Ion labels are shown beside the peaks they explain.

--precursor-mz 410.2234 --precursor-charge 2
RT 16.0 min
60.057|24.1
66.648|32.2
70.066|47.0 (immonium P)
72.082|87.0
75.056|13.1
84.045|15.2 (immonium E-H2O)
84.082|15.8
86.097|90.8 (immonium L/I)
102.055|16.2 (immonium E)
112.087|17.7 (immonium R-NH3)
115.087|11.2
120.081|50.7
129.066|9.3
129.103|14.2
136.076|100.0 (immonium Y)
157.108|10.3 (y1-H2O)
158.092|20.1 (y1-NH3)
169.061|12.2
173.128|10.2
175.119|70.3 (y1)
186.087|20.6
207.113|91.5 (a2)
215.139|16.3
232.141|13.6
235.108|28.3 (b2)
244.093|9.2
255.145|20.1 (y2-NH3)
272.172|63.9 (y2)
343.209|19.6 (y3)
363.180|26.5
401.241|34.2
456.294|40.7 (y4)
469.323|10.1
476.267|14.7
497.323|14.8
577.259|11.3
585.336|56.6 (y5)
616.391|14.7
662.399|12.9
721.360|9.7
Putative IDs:
1. AYEIAPR, probability 0.99
Modifications: none; Calculated mass: 818.4287 Da; Error: +4.4 ppm; Share of listed intensity explained: 59%; Backbone bonds with an ion: 5 of 6; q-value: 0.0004; Source protein: Lipoprotein (MXAN_5683, Q1D0K2); Observed mass: 818.432 Da; Order not fixed by the main ion series: A1-Y2

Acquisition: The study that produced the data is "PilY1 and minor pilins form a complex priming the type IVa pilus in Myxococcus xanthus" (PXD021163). The sample analysed here came from Myxococcus xanthus DK 1622. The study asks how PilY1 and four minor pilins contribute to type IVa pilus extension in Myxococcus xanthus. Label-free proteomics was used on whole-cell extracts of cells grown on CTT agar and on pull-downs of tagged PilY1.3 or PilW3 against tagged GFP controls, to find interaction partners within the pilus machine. The sample: strain: DK1622 derivative. Digestion was done with trypsin. The instrument in this experiment was Q Exactive.